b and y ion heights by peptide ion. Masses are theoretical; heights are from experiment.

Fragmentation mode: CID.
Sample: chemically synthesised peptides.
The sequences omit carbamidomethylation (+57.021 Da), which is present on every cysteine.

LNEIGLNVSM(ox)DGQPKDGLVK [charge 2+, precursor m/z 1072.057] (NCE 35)
357.177 -- 10 <b3>,
359.265 -- 1 <y3>,
416.287 -- 26 <y4>,
470.261 -- 5 <b4>,
527.282 -- 5 <b5>,
531.314 -- 13 <y5>,
640.366 -- 5 <b6>,
659.409 -- 3 <y6>,
695.356 -- 4 <y13++>,
752.377 -- 4 <y14++>,
754.409 -- 6 <b7>,
756.461 -- 91 <y7>,
806.904 -- 3 <b15++>,
808.919 -- 5 <y15++>,
837.430 -- 29 <y16++>,
853.478 -- 21 <b8>,
884.520 -- 6 <y8>,
893.972 -- 35 <y17++>,
940.510 -- 10 <b9>,
941.541 -- 100 <y9>,
949.470 -- 6 <b18++>,
958.493 -- 18 <y18++>,
999.004 -- 6 <b19++>,
1015.515 -- 4 <y19++>,
1056.568 -- 15 <y10>,
1087.545 -- 1 <b10>,
1202.572 -- 33 <b11>,
1203.604 -- 21 <y11>,
1259.594 -- 2 <b12>,
1290.636 -- 63 <y12>,
1387.652 -- 22 <b13>,
1389.704 -- 21 <y13>,
1484.705 -- 1 <b14>,
1503.747 -- 30 <y14>,
1612.800 -- 3 <b15>,
1616.831 -- 8 <y15>,
1673.853 -- 20 <y16>,
1727.827 -- 31 <b16>,
1784.848 -- 1 <b17>,
1786.937 -- 1 <y17>,
1897.932 -- 5 <b18>,
1915.979 -- 1 <y18>

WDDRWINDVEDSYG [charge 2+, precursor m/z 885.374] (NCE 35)
302.114 -- 1 <b2>,
326.135 -- 3 <y3>,
417.140 -- 1 <b3>,
441.162 -- 10 <y4>,
551.241 -- 6 <b8++>,
570.204 -- 20 <y5>,
573.242 -- 18 <b4>,
600.775 -- 7 <b9++>,
665.297 -- 7 <b10++>,
669.273 -- 13 <y6>,
677.307 -- 4 <y11++>,
722.810 -- 17 <b11++>,
759.321 -- 11 <b5>,
766.326 -- 68 <b12++>,
784.300 -- 6 <y7>,
792.334 -- 35 <y13++>,
847.858 -- 100 <b13++>,
872.405 -- 48 <b6>,
898.342 -- 5 <y8>,
986.448 -- 27 <b7>,
1011.427 -- 6 <y9>,
1101.475 -- 27 <b8>,
1197.506 -- 6 <y10>,
1200.543 -- 86 <b9>,
1329.586 -- 41 <b10>,
1353.607 -- 4 <y11>,
1444.613 -- 23 <b11>,
1468.634 -- 3 <y12>,
1531.645 -- 18 <b12>,
1583.661 -- 1 <y13>

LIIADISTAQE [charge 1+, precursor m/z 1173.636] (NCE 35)
340.259 -- 1 <b3>,
347.156 -- 1 <y3>,
411.297 -- 3 <b4>,
448.204 -- 1 <y4>,
526.324 -- 20 <b5>,
535.236 -- 5 <y5>,
639.408 -- 33 <b6>,
648.320 -- 7 <y6>,
726.440 -- 15 <b7>,
763.347 -- 7 <y7>,
827.487 -- 21 <b8>,
834.384 -- 9 <y8>,
898.524 -- 100 <b9>,
947.468 -- 9 <y9>,
1026.583 -- 65 <b10>,
1060.552 -- 1 <y10>